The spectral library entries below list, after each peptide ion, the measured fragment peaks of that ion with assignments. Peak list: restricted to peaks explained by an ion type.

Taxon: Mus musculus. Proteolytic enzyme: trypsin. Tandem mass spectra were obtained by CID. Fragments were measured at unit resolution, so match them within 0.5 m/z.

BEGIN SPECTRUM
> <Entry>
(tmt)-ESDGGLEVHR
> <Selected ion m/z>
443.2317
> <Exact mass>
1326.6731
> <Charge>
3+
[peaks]
175.16  104 (y1)
270.73  96 (y4(2+))
312.22  296 (y2)
327.34  179 (y5(2+))
355.90  72 (y6(2+))
359.11  23 (b1)
384.30  857 (y7(2+))
394.71  143 (b6(2+))
411.27  596 (y3)
412.17  123 (y3 M+1)
428.25  77 (b2-18)
429.22  22 (b2-18 M+1)
437.22  866 (precursor-18(3+))
459.24  61 (b7(2+))
522.19  51 (y4-18)
540.24  766 (y4)
541.18  167 (y4 M+1)
561.18  410 (b3)
562.14  71 (b3 M+1)
577.36  249 (b9(2+))
618.11  76 (b4)
653.24  34 (y5)
675.25  999 (b5)
676.30  101 (b5 M+1)
788.42  330 (b6)
917.27  144 (b7)
918.41  25 (b7 M+1)
1016.42  38 (b8)
END SPECTRUM
Confidence in the match: almost certain

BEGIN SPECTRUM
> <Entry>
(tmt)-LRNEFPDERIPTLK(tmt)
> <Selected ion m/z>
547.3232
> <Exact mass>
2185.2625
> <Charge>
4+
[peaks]
371.79  999 (b4(2+))
376.26  379 (y1)
377.25  100 (y1 M+1)
463.06  583 (b9(3+))
478.82  544 (y6(2+))
489.30  191 (y2)
649.45  857 (y9(2+))
722.83  358 (y10(2+))
END SPECTRUM
Confidence in the match: almost certain

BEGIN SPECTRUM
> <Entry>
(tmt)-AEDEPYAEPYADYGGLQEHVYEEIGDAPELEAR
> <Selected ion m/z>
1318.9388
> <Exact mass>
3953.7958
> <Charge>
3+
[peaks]
545.24  421 (b3)
546.24  104 (b3 M+1)
674.22  150 (b4)
714.22  185 (y6)
785.31  999 (y7)
786.33  506 (y7 M+1)
900.31  82 (y8)
934.24  82 (b6)
957.30  318 (y9)
958.37  212 (y9 M+1)
1005.27  112 (b7)
1006.35  80 (b7 M+1)
1070.42  187 (y10)
1071.33  101 (y10 M+1)
1134.47  608 (b8)
1135.45  340 (b8 M+1)
1188.25  434 (y21(2+))
1199.45  101 (y11)
1328.48  101 (y12)
1411.34  208 (y25(2+))
1491.62  388 (y13)
1492.58  322 (y13 M+1)
1500.09  287 (b24(2+))
1580.60  323 (b12)
1581.62  384 (b12 M+1)
1590.68  143 (y14)
1621.48  180 (b27(2+))
1641.67  186 (y29(2+))
1727.70  80 (y15)
1728.67  97 (y15 M+1)
1857.64  103 (b15)
END SPECTRUM
Confidence in the match: almost certain

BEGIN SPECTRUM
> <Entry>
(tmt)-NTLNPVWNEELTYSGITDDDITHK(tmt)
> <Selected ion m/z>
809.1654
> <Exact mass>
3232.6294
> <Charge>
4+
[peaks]
513.23  30 (y2)
644.19  999 (y9(2+))
649.42  107 (b9(2+))
672.44  546 (b4)
713.83  114 (b10(2+))
715.97  376 (y11(2+))
797.46  323 (y12(2+))
847.85  229 (y13(2+))
893.54  351 (b13-18(2+))
946.02  145 (b14(2+))
969.12  70 (y15(2+))
1090.73  97 (y17(2+))
1183.82  242 (y18(2+))
END SPECTRUM
Confidence in the match: almost certain